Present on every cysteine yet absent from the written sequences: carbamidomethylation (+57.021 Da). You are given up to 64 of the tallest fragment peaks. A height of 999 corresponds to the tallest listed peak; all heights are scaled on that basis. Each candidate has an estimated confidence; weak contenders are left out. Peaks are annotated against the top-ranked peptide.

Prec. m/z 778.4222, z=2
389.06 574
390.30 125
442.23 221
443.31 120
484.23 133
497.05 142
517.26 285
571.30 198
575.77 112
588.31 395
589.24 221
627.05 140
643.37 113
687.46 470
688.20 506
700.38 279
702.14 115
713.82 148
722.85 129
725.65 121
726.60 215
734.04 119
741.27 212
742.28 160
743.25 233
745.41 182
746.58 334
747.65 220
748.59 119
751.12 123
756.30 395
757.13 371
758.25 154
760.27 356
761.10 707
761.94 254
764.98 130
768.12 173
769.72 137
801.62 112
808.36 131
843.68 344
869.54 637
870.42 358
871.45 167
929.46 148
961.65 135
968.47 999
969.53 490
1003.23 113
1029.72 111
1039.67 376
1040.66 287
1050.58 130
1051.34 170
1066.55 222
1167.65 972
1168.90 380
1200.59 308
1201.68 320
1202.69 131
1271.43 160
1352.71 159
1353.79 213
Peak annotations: 389.06: y4; 442.23: y5-H2O; 517.26: y6; 571.30: y7-NH3; 588.31: y7; 687.46: y8; 756.30: b7; 769.72: precursor-H2O²⁺; 869.54: b8; 870.42: b8 13C; 929.46: y10; 968.47: b9; 969.53: b9 13C; 1039.67: b10; 1040.66: b10 13C; 1167.65: b12; 1352.71: b14
First choice: ITGEILEIVAGANAQG
Probability correct: 90%
Mods: none
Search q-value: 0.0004
Protein match: F-ATPase gamma subunit (KP509_22G059100, A0A8T2S5K9)
Neutral mass: 1554.830 Da

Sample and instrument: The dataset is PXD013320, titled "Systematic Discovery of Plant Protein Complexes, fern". Sample from Ceratopteris richardii. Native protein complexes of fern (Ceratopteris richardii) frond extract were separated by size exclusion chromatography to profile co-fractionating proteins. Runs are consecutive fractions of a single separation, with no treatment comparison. Digest: trypsin. The spectra were recorded on Orbitrap Fusion. Low-resolution MS/MS; allow 0.5 m/z on fragment masses.